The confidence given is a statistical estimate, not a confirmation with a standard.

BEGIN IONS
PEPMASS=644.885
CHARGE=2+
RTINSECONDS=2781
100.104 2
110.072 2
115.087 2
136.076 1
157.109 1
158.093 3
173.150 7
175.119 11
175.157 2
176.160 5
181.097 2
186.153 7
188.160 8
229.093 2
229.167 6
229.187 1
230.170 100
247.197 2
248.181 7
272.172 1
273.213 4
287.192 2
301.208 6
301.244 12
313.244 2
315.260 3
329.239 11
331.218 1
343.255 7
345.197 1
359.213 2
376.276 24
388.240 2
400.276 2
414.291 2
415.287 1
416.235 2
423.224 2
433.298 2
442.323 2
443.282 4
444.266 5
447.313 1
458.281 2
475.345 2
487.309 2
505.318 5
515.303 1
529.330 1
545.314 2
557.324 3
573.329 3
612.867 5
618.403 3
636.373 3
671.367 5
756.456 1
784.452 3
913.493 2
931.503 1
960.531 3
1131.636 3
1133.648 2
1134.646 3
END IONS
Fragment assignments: 230.170: intact tag, 301.244: a1, 329.239: b1, 376.276: y1, 415.287: a2, 443.282: b2, 487.309: y2-H2O, 505.318: y2, 529.330: a3, 557.324: b3, 618.403: y3, 636.373: prec-NH3 2+, 671.367: b4, 756.456: a5, 784.452: b5, 913.493: b6, 960.531: y6
First choice: [TMT6plex]-VNNNLEK[TMT6plex]
Assignment confidence: near certain, 99%
Mods: a TMT 6/10/11-plex tag on the N-terminus and a TMT 6/10/11-plex tag on K7
Elemental formula: C50[13C]8H99N13[15N]2O17
Share of listed intensity explained: 56%
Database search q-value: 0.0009
Measured neutral mass: 1287.755 Da
Residues whose order the peaks leave open: none

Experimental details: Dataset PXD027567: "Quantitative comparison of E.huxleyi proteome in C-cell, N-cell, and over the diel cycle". Sample from Emiliania huxleyi. Proteins were cut into peptides with trypsin. The peptide ions were fragmented by HCD; the mass spectrometer was Q Exactive HF.